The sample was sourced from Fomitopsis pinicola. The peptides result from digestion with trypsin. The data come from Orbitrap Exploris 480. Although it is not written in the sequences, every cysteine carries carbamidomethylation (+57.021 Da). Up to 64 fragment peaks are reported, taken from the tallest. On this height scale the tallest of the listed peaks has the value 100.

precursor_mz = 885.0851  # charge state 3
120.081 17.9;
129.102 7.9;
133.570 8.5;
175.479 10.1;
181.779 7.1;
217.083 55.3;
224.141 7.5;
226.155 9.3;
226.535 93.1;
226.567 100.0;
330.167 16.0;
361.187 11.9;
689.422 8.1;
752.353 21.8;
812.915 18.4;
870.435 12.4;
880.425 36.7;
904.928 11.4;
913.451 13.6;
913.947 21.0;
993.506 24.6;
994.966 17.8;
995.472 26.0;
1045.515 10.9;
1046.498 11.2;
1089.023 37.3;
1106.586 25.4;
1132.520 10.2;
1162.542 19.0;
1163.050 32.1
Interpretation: SEIFSTYSDNQPGVLIQVYEGER, carrying a sodium ion in place of a proton (+21.982 Da) at an undetermined site
Chance of being right: 40%
Other contenders: something unlisted (60%)
Measured neutral mass: 2652.233 Da
Peak identities: 361.19 is y3, 752.35 is y6, 880.43 is y7, 993.51 is y8, 1106.59 is y9, 913.45 is y16^2, 994.97 is y17^2, 1089.02 is y19^2, 1162.54 is y20^2, 217.08 is b2, 330.17 is b3, 904.93 is y16-NH3^2, 120.08 is imm. F, 913.95 is y16^2+i, 995.47 is y17^2+i, 1163.05 is y20^2+i